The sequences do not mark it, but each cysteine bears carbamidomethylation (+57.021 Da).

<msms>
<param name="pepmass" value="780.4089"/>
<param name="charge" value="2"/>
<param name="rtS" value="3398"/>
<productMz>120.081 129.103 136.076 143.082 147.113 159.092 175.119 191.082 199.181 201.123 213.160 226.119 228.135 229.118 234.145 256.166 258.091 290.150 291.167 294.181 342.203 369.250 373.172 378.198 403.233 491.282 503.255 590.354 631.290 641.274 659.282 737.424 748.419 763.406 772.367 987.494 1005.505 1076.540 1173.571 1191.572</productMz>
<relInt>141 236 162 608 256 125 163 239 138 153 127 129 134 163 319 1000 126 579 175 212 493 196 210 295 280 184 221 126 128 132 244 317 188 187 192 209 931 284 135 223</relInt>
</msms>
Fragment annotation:
ion	m/z
y1-H2O	129.103
b1	143.082
y1	147.113
int. IS	201.123
int. VI	213.160
int. LD	229.118
y2	234.145
b2	256.166
int. PC	258.091
int. LLD	342.203
b3	369.250
y10^2	503.255
y8	748.419
y10-H2O	987.494
y10	1005.505
y11	1076.540
y12	1191.572
Top hit: (+43.01)-VLLDAPCSGTGVISK
Posterior probability: 0.99
Source protein: 28S rRNA (cytosine(4447)-C(5))-methyltransferase (NOP2, P46087); Residues: 457-471; Order taken from the database: P6-C7, S8-I13

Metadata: Organism of origin: Homo sapiens. Sample conditions: clinical group: histologically normal; time: adult; material: monocytes; extract: basic reversed-phase peptide fractionation; method: basic reversed-phase fractionation, LTQ Orbitrap Elite; fraction: 15. Protease: trypsin. Ions fragmented via HCD.